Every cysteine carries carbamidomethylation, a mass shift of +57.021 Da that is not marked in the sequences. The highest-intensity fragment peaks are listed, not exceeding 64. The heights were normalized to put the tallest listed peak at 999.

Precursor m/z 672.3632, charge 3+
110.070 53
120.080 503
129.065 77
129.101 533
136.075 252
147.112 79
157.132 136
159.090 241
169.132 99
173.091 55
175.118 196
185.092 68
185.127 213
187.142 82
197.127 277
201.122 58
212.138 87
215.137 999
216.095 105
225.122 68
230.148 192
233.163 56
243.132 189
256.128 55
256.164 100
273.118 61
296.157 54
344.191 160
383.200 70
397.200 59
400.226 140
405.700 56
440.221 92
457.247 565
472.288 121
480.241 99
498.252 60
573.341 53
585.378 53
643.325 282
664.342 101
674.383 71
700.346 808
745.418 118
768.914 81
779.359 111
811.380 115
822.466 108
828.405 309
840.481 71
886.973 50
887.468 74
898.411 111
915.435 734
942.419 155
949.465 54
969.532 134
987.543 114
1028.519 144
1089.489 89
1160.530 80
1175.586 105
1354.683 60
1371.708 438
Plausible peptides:
1) EIATTKPVFISQGWGPQR, probability 99%
Mods: none
Theoretical neutral mass: 2014.0636 Da
Precursor mass error: +2.1 ppm
Matched intensity: 77%
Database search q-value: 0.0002
Residues the ladder does not order: E1-I2, A3-K6, P7-V8, P16-Q17
Ions assigned: y1 (175.12), y3 (400.23), y4 (457.25), y5 (643.33), y6 (700.35), y7 (828.41), y8 (915.44), y9 (1028.52), y10 (1175.59), y12 (1371.71), y16²⁺ (886.97), b2 (243.13), b8 (840.48), b9 (987.54), y3-NH3 (383.20), y4-NH3 (440.22), y7-NH3 (811.38), y8-NH3 (898.41), y12-NH3 (1354.68), b2-H2O (225.12), b3-H2O (296.16), b5-H2O (498.25), b8-H2O (822.47), b9-H2O (969.53), a2 (215.14), int(IA-CO) (157.13), int(PV-CO) (169.13), int(AT) (173.09), int(IA) (185.13), int(PV) (197.13), int(IS) (201.12), int(TK-H2O) (212.14), int(SQ) (216.10), int(TK) (230.15), int(SQG) (273.12), int(PVF) (344.19), int(KPVF) (472.29), imm(F) (120.08), imm(W) (159.09), y16²⁺ iso1 (887.47)

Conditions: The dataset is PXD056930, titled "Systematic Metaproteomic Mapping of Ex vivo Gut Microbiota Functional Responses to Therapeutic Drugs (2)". Sample details: organism: human gut metagenome; material: feces (ex vivo cultured gut microbiota). Cleavage enzyme: trypsin. Spectra were recorded on Orbitrap Exploris 480 using HCD fragmentation.